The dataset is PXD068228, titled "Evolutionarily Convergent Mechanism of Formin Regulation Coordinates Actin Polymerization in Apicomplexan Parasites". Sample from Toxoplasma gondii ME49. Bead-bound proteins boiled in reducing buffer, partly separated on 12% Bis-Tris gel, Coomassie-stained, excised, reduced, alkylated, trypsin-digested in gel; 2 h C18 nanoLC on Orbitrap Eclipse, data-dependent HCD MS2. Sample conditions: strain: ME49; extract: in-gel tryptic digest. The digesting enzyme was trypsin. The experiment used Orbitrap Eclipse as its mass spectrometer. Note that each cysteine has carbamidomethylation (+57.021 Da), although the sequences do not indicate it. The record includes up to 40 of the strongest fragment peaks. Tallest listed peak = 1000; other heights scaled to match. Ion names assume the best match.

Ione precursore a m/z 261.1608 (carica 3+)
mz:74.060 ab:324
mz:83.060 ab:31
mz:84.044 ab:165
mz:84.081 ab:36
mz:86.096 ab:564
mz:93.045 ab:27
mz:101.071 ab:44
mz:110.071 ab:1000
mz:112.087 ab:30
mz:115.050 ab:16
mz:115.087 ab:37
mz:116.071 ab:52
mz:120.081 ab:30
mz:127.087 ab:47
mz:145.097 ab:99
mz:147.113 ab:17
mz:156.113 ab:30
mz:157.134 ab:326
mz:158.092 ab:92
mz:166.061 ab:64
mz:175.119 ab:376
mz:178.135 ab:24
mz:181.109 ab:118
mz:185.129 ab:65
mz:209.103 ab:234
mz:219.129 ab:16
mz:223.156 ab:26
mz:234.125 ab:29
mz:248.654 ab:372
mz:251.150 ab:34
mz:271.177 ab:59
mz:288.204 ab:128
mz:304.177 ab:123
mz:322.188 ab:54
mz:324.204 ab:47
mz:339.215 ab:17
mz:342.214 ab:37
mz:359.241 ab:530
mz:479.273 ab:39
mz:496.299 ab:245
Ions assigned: y1 175.119 | y2 288.204 | y3 359.241 | y4 496.299 | y4++ 248.654 | y1-NH3 158.092 | y2-NH3 271.177 | y3-NH3 342.214 | y4-NH3 479.273 | a1 74.060 | a2 145.097 | AI-CO internal 157.134 | HA-CO internal 181.109 | AI internal 185.129 | HA internal 209.103 | IH-CO internal 223.156 | IH internal 251.150 | AIH internal 322.188 | immonium L/I 86.096 | immonium H 110.071 | immonium R-NH3 112.087
Best match: TAIHALR (0.98)
Modified residues: none; Chemical formula: C34H60N12O9; Calculated mass: 780.4606 Da; Share of listed intensity explained: 85%; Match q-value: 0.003; Taxon: Toxoplasma gondii; Observed mass: 780.461 Da